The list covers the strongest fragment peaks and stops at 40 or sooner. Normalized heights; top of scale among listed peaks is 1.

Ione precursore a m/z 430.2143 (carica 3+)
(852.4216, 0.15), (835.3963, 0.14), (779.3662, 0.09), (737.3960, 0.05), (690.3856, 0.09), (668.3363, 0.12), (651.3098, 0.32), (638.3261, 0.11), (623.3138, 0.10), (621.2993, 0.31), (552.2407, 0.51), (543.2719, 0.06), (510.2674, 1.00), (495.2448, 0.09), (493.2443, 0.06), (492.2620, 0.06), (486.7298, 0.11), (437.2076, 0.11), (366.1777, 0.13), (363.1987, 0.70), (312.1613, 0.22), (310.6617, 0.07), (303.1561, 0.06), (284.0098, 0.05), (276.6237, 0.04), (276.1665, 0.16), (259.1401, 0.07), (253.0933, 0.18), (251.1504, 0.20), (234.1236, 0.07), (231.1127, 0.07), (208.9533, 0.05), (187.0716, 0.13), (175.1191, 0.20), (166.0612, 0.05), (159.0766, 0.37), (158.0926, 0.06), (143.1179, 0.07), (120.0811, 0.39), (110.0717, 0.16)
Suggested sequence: DALHDVQFSTR, firm, 99%
Mods: none | Molecular formula: C55H85N17O19 | Calculated monoisotopic mass: 1287.6208 Da | Mass error: +0.2 ppm | Share of listed intensity explained: 86% | Backbone bonds with an ion: 9 of 10 | From protein: Phosphatidylinositol 4-phosphate 3-kinase C2 domain-containing subunit alpha (PIK3C2A, O00443) | Location: 1016-1026 | Taxon: Homo sapiens | Order taken from the database: D1-A2
Interpreted peaks: 110.07 is imm. H | 120.08 is imm. F | 158.09 is y1-NH3 | 159.08 is a2 | 175.12 is y1 | 187.07 is b2 | 251.15 is LH internal | 253.09 is HD internal | 259.14 is y2-NH3 | 276.17 is y2 | 276.62 is b5++ | 310.66 is y5-H2O++ | 363.20 is y3 | 366.18 is LHD internal | 486.73 is y8-NH3++ | 492.26 is y4-H2O | 493.24 is y4-NH3 | 495.24 is y8++ | 510.27 is y4 | 543.27 is y9-NH3++ | 552.24 is b5 | 621.30 is y5-NH3 | 623.31 is a6 | 638.33 is y5 | 651.31 is b6 | 737.40 is y6 | 779.37 is b7 | 835.40 is y7-NH3 | 852.42 is y7

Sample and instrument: The specimen is from Homo sapiens. The digesting enzyme was trypsin. Fragmentation used: HCD.